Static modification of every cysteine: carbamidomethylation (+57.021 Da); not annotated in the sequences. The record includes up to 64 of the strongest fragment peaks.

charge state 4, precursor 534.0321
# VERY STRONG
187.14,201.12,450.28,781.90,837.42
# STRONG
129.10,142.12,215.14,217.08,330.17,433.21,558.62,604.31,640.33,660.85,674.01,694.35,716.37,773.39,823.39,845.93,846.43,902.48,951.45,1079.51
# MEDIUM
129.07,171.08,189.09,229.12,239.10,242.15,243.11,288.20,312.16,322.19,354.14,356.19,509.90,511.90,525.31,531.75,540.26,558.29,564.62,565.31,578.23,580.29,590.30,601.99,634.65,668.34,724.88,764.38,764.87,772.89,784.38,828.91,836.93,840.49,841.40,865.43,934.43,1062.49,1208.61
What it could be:
1. ITDLQNQLKQQEEDFRK (confidence 99%)
Modifications: none | Calculated mass: 2132.0862 Da | Mass error: +6.1 ppm | Protein: Hyaluronan mediated motility receptor (HMMR, O75330) | Residues whose order the peaks leave open: F15-K17
Peak identities:
y3	450.28
y4	565.31
y5	694.35
y6	823.39
y7	951.45
y8	1079.51
y8++	540.26
y9++	604.31
y10++	660.85
y11++	724.88
y12++	781.90
y13++	845.93
y14++	902.48
y14+++	601.99
y15+++	640.33
y16+++	674.01
b2	215.14
b3	330.17
y1-H2O	129.10
y7-NH3	934.43
y8-NH3	1062.49
y8-NH3++	531.75
y11-NH3++	716.37
y12-H2O++	772.89
y12-NH3++	773.39
y13-H2O++	836.93
y13-NH3++	837.42
b3-H2O	312.16
a2	187.14
internal-TD-CO	189.09
internal-DL-CO	201.12
internal-TD	217.08
internal-DL	229.12
internal-LQ	242.15
internal-QN	243.11
internal-LQN	356.19
y13++ isotope	846.43

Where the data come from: The sample comes from Homo sapiens. The digestion used trypsin. The fragmentation method was HCD.